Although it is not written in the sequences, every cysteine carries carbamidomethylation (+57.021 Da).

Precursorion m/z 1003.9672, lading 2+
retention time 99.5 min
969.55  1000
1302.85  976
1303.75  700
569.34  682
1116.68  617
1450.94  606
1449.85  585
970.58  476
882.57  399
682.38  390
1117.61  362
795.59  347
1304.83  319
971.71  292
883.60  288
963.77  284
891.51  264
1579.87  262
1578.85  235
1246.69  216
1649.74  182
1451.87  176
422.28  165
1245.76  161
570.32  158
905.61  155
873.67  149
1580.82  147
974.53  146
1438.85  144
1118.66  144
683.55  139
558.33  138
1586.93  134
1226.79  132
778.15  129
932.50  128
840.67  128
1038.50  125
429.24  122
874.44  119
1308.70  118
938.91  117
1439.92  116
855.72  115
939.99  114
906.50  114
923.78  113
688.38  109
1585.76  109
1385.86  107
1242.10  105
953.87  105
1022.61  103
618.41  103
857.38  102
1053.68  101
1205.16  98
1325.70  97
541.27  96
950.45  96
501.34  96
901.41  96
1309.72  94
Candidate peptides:
  NENAEFGEFSSLIM(ox)FQK (probable, 90%)
Explained intensity: 71%; Bonds covered: 12 of 16; Protein: Membrane insertase YidC/Oxa/ALB C-terminal domain-containing protein (mhp697, Q5ZZL1); Protein's organism: Mesomycoplasma hyopneumoniae; Measured neutral mass: 2005.920 Da; Stretches of unproven order: N1-N3, F15-K17
What each peak is: y3 422.28; b4 429.24; b5-NH3 541.27; b5 558.33; y4 569.34; y4 isotope 570.32; y5 682.38; y5 isotope 683.55; b6-NH3 688.38; y6 795.59; y7 882.57; y7 isotope 883.60; b8 891.51; y8 969.55; y8 isotope 970.58; b9 1038.50; y9 1116.68; y9 isotope 1117.61; y10 1245.76; y11 1302.85; y11 isotope 1303.75; b12-NH3 1308.70; b12-NH3 isotope 1309.72; b12 1325.70; b13 1438.85; b13 isotope 1439.92; y12 1449.85; y12 isotope 1450.94; y13 1578.85; y13 isotope 1579.87; b14 1585.76; b14 isotope 1586.93; y14 1649.74

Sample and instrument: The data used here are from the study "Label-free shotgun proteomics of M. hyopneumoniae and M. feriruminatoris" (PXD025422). Species listed for the study: Mesomycoplasma hyopneumoniae 232 and Mycoplasma feriruminatoris. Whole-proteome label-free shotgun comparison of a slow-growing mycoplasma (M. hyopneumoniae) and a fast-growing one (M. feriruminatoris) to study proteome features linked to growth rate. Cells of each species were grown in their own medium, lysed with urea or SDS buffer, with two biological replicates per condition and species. Recorded for this sample: strain: 232; material: cells; medium: Hayflick medium without glucose with 0.5% sodium pyruvate; time: 48 h growth. For digestion, trypsin was used. Instrument used: LTQ Orbitrap Velos. Fragmentation used: CID. Fragment masses are of low resolution, good to about 0.5 m/z.